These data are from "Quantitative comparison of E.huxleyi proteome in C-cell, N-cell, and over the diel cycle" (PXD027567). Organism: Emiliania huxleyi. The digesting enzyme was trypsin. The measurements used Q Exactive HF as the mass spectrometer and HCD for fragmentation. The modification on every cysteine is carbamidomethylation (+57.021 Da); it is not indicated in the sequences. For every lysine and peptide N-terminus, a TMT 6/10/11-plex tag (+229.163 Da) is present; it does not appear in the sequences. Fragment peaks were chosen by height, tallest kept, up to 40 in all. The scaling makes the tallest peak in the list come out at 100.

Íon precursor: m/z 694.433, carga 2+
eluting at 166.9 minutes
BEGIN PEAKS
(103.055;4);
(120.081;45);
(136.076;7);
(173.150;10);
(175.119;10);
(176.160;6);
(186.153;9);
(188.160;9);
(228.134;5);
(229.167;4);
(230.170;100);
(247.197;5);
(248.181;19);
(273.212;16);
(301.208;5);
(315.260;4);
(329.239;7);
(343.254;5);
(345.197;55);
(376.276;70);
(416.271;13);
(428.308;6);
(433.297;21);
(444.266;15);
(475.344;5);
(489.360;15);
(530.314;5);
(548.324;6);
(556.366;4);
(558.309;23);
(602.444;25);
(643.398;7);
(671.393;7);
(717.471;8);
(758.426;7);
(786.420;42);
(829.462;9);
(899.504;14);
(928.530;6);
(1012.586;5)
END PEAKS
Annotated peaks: y1 376.276, y2 489.360, y3 602.444, y4 717.471, b1 345.197, b2 444.266, b3 558.309, b4 671.393, b5 786.420, b6 899.504, b7 1012.586, a2 416.271, a3 530.314, a4 643.398, a5 758.426, internal NL 228.134, tag ion 230.170
Best candidate: DVNLDLIK
Estimated confidence: 0.99
Molecular formula: C57[13C]8H112N12[15N]2O18; Calculated mass: 1386.8488 Da; Cleavages seen: 7 of 7; Residues the ladder does not order: none